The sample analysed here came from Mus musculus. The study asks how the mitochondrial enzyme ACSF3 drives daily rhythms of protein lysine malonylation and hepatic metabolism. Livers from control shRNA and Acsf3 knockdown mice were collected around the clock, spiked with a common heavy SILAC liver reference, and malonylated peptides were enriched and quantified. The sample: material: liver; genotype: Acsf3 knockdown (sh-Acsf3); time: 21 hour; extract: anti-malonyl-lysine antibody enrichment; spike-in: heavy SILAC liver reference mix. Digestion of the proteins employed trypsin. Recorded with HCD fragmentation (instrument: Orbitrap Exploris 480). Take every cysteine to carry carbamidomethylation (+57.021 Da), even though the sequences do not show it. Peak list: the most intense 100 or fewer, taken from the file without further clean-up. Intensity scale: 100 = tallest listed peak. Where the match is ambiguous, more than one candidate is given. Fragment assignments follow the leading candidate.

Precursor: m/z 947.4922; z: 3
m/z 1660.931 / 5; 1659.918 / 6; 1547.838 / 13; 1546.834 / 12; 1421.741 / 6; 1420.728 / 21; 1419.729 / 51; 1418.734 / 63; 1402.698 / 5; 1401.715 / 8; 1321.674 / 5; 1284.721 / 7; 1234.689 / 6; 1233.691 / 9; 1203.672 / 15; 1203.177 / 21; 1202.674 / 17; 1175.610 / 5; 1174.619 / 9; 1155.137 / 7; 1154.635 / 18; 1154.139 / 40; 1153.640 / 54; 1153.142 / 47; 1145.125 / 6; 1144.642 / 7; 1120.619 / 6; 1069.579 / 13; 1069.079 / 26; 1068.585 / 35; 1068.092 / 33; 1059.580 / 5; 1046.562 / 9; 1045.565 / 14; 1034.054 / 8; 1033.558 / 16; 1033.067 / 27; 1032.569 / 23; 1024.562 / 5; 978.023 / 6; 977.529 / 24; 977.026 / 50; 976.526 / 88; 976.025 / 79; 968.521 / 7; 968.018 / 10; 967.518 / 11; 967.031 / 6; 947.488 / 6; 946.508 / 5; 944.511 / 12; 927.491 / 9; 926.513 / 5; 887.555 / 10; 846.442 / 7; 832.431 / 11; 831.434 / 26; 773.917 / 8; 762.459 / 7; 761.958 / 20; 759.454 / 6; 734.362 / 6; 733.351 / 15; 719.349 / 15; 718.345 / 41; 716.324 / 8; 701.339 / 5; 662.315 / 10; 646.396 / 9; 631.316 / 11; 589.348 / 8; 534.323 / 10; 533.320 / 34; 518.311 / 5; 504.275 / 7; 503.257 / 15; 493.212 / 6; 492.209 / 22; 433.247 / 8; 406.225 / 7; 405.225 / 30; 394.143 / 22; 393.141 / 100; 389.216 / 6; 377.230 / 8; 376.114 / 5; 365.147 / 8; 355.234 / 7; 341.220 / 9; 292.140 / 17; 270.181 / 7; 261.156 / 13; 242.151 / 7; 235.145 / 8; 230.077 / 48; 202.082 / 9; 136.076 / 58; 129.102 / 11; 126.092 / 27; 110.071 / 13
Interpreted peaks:
393.141	b3+
976.526	y18++ M+1
976.025	y18++
1418.734	y13+
136.076	imm Y
1419.729	y13+ M+1
977.026	y18++ M+2
230.077	b2+
718.345	y7+
1068.585	y20++ M+1
533.320	internal PGHLK
1068.092	y20++
405.225	internal LPGH
1033.067	y19++ M+1
831.434	y8+
1069.079	y20++ M+2
977.529	y18++ M+3
1032.569	y19++
492.209	b4+
394.143	b3+ M+1
1420.728	parent++
292.140	internal PGH
719.349	y7+ M+1
503.257	y5+
1045.565	y10+
1069.579	y20++ M+3
1547.838	y14+ M+1
261.156	y3+
110.071	imm H
1546.834	y14+
944.511	y9+
967.518	y18-NH3++
832.431	y8+ M+1
631.316	y6+
129.102	y1-H2O+
968.018	y18-NH3++ M+1
534.323	internal PGHLK M+1
202.082	a2+
1046.562	y10+ M+1
927.491	y17++
1174.619	y11+
1401.715	y13-NH3+
365.147	a3+
773.917	y14++
406.225	internal LPGH M+1
968.521	y18-NH3++ M+2
493.212	b4+ M+1
967.031	y18-H2O++
389.216	y4+
947.488	parent+++
1659.918	y15+
376.114	b3-NH3+
1321.674	y12+
1660.931	y15+ M+1
926.513	y9-H2O+
1059.580	y20-NH3++
Leading candidate: NDYVK(mal)ALPGHLKPFETLLSQNQGGK
Estimated probability: 99%
Explained intensity: 70%; Backbone bonds with an ion: 20 of 24; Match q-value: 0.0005; Precursor neutral mass: 2839.455 Da